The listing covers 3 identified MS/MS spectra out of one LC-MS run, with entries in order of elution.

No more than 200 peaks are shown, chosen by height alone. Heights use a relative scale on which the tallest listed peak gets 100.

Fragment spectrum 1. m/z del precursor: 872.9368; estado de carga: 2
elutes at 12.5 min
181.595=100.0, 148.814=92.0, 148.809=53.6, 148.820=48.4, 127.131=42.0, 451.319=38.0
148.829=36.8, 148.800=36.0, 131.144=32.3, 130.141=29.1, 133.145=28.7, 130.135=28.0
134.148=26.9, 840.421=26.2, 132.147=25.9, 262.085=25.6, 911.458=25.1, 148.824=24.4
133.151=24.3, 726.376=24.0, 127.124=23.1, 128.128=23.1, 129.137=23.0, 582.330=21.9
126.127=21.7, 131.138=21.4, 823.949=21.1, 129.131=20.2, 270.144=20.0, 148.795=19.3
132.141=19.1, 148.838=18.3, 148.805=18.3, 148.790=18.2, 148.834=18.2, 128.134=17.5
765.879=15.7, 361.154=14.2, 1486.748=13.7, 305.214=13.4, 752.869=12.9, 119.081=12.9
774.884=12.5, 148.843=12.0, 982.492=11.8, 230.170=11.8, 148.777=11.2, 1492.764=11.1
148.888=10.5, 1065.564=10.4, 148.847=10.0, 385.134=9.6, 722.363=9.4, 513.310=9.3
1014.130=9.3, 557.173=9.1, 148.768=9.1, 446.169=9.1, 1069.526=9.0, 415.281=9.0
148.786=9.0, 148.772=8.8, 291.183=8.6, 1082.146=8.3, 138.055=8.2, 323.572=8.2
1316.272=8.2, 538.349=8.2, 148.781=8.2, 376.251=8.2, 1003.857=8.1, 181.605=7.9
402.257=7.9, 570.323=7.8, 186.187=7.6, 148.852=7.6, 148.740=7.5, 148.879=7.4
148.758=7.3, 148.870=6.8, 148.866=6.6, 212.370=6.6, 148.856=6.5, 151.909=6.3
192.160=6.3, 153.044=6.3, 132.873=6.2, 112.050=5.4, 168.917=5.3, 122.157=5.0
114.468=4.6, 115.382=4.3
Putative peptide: (tmtpro)-AHS(ph)PC(cam)AQASK(tmtpro)
Confidence: 90%
Could also be: none
Share of listed intensity explained: 34%
Residues the ladder does not order: P4-A8
Annotation: tag reporter 126.13; tag reporter 127.12; tag reporter 127.13; tag reporter 128.13; tag reporter 128.13; tag reporter 129.13; tag reporter 129.14; tag reporter 130.14; tag reporter 130.14; tag reporter 131.14; tag reporter 131.14; tag reporter 132.14; tag reporter 132.15; tag reporter 133.15; tag reporter 133.15; tag reporter 134.15; tag ion 305.21; b1 376.25; y1 451.32; b2 513.31; y2 538.35; b3-H3PO4 582.33; p-H3PO4(2+) 823.95; y7 1065.56

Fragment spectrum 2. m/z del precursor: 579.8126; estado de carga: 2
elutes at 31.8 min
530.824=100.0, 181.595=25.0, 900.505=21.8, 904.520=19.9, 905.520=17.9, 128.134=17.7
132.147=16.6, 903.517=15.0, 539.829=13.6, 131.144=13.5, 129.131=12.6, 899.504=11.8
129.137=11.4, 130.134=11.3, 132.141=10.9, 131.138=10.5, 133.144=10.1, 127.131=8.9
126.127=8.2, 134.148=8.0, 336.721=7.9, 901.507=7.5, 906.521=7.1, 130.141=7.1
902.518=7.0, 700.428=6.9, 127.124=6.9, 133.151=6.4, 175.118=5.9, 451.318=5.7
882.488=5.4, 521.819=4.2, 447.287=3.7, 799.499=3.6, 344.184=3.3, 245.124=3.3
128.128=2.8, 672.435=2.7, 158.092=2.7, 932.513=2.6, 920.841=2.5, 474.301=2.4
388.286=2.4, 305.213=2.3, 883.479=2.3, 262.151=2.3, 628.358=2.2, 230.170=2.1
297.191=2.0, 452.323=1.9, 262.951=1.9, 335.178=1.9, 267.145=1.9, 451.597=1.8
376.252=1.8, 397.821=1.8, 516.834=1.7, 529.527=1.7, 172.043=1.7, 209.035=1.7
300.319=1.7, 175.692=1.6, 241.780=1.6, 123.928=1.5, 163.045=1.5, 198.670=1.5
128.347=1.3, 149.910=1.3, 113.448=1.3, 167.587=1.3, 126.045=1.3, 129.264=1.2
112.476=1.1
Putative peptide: (tmtpro)-AAAS(ph)LVSR
Confidence: 99%
Could also be: none
Share of listed intensity explained: 57%
Residues the ladder does not order: A3-S4, L5-V6
Annotation: tag reporter 126.13; tag reporter 127.12; tag reporter 127.13; tag reporter 128.13; tag reporter 128.13; tag reporter 129.13; tag reporter 129.14; tag reporter 130.13; tag reporter 130.14; tag reporter 131.14; tag reporter 131.14; tag reporter 132.14; tag reporter 132.15; tag reporter 133.14; tag reporter 133.15; tag reporter 134.15; y1-NH3 158.09; y1 175.12; y2-NH3 245.12; y2 262.15; tag ion 305.21; b1 376.25; b2 447.29; y4 474.30; p-H3PO4(2+) 530.82; b5-H3PO4 700.43; b6-H3PO4 799.50

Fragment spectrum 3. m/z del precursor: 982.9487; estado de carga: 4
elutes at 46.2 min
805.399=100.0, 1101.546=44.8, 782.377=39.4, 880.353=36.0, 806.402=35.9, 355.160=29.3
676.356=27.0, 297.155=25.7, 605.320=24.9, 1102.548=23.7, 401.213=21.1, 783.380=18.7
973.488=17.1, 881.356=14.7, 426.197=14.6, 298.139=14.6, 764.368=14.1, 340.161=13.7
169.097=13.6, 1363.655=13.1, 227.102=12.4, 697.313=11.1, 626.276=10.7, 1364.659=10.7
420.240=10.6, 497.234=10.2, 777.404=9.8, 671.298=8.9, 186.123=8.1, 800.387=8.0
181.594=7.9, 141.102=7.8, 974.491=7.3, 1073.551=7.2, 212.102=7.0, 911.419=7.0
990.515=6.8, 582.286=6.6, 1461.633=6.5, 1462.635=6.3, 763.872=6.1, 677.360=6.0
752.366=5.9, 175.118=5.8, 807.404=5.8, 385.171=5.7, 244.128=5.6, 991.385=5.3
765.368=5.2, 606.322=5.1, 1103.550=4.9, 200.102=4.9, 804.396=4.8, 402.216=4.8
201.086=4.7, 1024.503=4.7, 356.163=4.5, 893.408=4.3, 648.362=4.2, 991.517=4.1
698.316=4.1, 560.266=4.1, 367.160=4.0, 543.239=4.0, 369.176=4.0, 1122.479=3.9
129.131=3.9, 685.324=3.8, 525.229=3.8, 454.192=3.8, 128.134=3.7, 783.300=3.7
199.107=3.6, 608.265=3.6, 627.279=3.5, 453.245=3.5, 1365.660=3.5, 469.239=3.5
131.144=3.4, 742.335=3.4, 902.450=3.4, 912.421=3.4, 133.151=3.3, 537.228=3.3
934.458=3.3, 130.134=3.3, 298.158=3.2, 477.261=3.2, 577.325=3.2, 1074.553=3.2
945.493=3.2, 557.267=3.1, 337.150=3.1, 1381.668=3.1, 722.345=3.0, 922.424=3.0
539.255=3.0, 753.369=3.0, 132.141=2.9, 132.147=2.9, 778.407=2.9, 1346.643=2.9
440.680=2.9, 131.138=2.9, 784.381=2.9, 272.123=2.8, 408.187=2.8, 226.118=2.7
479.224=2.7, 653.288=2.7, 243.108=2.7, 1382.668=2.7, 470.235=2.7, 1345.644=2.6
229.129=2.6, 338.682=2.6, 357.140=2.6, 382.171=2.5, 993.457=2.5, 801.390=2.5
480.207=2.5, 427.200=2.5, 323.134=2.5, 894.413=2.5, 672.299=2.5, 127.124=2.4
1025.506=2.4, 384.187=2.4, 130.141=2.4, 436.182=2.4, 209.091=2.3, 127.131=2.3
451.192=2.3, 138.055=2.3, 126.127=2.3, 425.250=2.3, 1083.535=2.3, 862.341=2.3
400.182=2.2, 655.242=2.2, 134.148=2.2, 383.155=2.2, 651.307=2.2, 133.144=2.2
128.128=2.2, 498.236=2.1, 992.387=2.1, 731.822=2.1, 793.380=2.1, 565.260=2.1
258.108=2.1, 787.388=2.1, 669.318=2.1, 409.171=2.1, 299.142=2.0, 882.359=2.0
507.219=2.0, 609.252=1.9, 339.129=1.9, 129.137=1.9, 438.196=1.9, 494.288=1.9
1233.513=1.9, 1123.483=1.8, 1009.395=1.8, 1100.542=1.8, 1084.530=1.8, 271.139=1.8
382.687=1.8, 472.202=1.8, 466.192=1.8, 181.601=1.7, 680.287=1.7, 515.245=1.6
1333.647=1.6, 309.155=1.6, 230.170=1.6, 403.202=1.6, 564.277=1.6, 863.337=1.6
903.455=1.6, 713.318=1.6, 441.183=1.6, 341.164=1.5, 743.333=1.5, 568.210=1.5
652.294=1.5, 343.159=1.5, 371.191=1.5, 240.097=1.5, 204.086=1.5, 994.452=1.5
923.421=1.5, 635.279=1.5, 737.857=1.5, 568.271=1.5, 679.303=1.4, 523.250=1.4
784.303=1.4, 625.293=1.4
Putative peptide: (tmtpro)-DGQAEPAQPEQAAEAPAESSAQPNQLEPGASS(ph)PER
Confidence: 90%
Could also be: (tmtpro)-DGQAEPAQPEQAAEAPAESSAQPNQLEPGAS(ph)SPER, probability 10%
The site of the modification is ambiguous.
Share of listed intensity explained: 78%
Residues the ladder does not order: P9-Q22, P23-Q25, G29-A30, P33-E34
Annotation, assuming the first: tag reporter 126.13; tag reporter 127.12; tag reporter 127.13; tag reporter 128.13; tag reporter 128.13; tag reporter 129.13; tag reporter 129.14; tag reporter 130.13; tag reporter 130.14; tag reporter 131.14; tag reporter 131.14; tag reporter 132.14; tag reporter 132.15; tag reporter 133.14; tag reporter 133.15; tag reporter 134.15; int(PA-CO) 141.10; int(PA) 169.10; y1 175.12; int(EP-CO) 199.11; int(QA) 200.10; int(AE) 201.09; int(EP-H2O) 209.09; int(PN) 212.10; int(QP) 226.12; int(EP) 227.10; int(EQ-H2O) 240.10; int(NQ) 243.11; int(EQ) 258.11; int(QAA) 271.14; int(AAE) 272.12; int(PAQ) 297.16; int(AEP) 298.14; int(PAQ) 13C 298.16; int(AEP) 13C 299.14; int(QPE-H2O) 337.15; int(QPN) 340.16; int(QPN) 13C 341.16; int(AAEA) 343.16; int(QPE) 355.16; int(QPE) 13C 356.16; int(AEPA) 369.18; int(QLE) 371.19; y3-NH3 384.19; int(PAES) 385.17; int(EQAA) 400.18; y3 401.21; y3 13C 402.22; b1 420.24; int(QAEP) 426.20; int(QAEP) 13C 427.20; y8(2+) 440.68; y8(2+) 13C 441.18; int(PNQL) 453.25; y4-H3PO4 470.24; int(PAESS) 472.20; b2 477.26; int(PEQAA) 497.23; int(PEQAA) 13C 498.24; int(PAQPE) 523.25; int(PAESSA) 543.24; y5-H3PO4 557.27; y4 568.21; a3 577.33; int(PNQLE) 582.29; b3 605.32; b3 13C 606.32; int(PEQAAE) 626.28; int(PEQAAE) 13C 627.28; a4 648.36; int(PAQPEQ) 651.31; y5 655.24; b4 676.36; b4 13C 677.36; y7-H3PO4 685.32; a5 777.40; a5 13C 778.41; y8-H3PO4 782.38; y7 783.30; y8-H3PO4 13C 783.38; y7 13C 784.30; y8-H3PO4 13C2 784.38; b5-H2O 787.39; b5 805.40; b5 13C 806.40; b5 13C2 807.40; y8-H2O 862.34; y8-H2O 13C 863.34; y8 880.35; y8 13C 881.36; y8 13C2 882.36; b6 902.45; b6 13C 903.46; y9-H3PO4 911.42; y9-H3PO4 13C 912.42; a7 945.49; b7 973.49; b7 13C 974.49; y9-H2O 991.39; y9-H2O 13C 992.39; y9 1009.40; y10-H3PO4 1024.50; y10-H3PO4 13C 1025.51; a8 1073.55; a8 13C 1074.55; b8-H2O 1083.54; b8-H2O 13C 1084.53; b8 1101.55; b8 13C 1102.55; b8 13C2 1103.55; y10 1122.48; y10 13C 1123.48; y11-NH3 1233.51; y13-H3PO4 1363.66; y13-H3PO4 13C 1364.66; y13-H3PO4 13C2 1365.66; y13 1461.63; y13 13C 1462.64

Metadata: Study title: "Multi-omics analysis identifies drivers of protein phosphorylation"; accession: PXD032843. Source species: Mus musculus. Urea lysis, reduction/alkylation, Lys-C/trypsin digestion, TMT16plex (heart, kidney) or TMT11plex (liver) labelling with pooled reference channel, Fe-NTA phosphopeptide enrichment; nanoLC on Orbitrap Eclipse/Lumos, SPS-MS3, FAIMS. Protease for the digest: trypsin. The technique used to fragment the peptides was HCD.